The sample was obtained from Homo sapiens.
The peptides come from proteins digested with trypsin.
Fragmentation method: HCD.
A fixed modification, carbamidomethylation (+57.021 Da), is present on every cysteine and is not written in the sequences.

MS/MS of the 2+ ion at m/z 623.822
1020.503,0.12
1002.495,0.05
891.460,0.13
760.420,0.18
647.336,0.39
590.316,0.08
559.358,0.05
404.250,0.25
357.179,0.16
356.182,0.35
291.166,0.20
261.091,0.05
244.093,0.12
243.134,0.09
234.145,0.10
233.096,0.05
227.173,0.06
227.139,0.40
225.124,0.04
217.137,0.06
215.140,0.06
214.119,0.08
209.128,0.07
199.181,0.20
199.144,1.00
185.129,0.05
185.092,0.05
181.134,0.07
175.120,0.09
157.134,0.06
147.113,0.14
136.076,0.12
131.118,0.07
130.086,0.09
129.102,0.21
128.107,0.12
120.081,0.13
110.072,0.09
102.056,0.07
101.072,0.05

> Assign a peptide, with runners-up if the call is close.
(+42.01)-AIEMLGGELGSK
Estimated probability: 99%
Alternative assignments: none

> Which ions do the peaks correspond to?
imm. E = 102.06, y1-H2O = 129.10, y1-NH3 = 130.09, y1 = 147.11, a2 = 199.14, b2-H2O = 209.13, int(IE-CO) = 215.14, int(IE-H2O) = 225.12, b2 = 227.14, int(EM-CO) = 233.10, y2 = 234.15, int(IE) = 243.13, int(GGE) = 244.09, int(EM) = 261.09, y3 = 291.17, b3 = 356.18, int(LGGE) = 357.18, y4 = 404.25, y6 = 590.32, y7 = 647.34, y8 = 760.42, y9 = 891.46, y10-H2O = 1002.50, y10 = 1020.50

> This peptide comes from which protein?
Fumarate hydratase, mitochondrial (FH, P07954), residues 161 to 172.

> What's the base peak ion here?
Ion: a2. m/z: 199.144. Corresponds to the first 2 residues (AI), charge 1+, minus CO.